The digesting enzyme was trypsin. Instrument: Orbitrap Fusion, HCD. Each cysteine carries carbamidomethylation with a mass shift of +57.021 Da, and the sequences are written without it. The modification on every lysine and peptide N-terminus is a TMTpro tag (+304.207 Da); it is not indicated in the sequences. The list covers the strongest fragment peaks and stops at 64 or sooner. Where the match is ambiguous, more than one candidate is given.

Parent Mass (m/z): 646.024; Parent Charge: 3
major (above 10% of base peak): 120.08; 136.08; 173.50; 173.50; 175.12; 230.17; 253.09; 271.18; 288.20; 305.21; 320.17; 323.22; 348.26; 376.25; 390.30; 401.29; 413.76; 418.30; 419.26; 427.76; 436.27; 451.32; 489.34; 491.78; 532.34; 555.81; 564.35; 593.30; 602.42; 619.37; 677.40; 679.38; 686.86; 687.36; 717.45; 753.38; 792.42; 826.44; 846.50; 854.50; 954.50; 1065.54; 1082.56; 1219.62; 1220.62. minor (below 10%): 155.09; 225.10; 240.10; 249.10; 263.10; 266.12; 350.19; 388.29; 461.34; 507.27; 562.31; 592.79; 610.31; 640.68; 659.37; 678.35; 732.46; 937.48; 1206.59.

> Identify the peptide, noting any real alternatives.
AILDHQQFDYIIR - very strong

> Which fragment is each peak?
120.08 → imm F
136.08 → imm Y
175.12 → y1
225.10 → int DH-CO
253.09 → int DH
263.10 → int FD
266.12 → int HQ
271.18 → y2-NH3
288.20 → y2
305.21 → tag ion
348.26 → a1
376.25 → b1
401.29 → y3
427.76 → b5²⁺
461.34 → a2
489.34 → b2
491.78 → b6²⁺
555.81 → b7²⁺
564.35 → y4
602.42 → b3
610.31 → y9²⁺
678.35 → b9-NH3²⁺
679.38 → y5
686.86 → b9²⁺
687.36 → b9²⁺ M+1
717.45 → b4
826.44 → y6
854.50 → b5
937.48 → y7-NH3
954.50 → y7
1065.54 → y8-NH3
1082.56 → y8
1219.62 → y9
1220.62 → y9 M+1

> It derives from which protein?
SET binding factor 2 (Sbf2, A0A8I6A009), residues 600 to 612 (other genes whose proteins hold it: 1).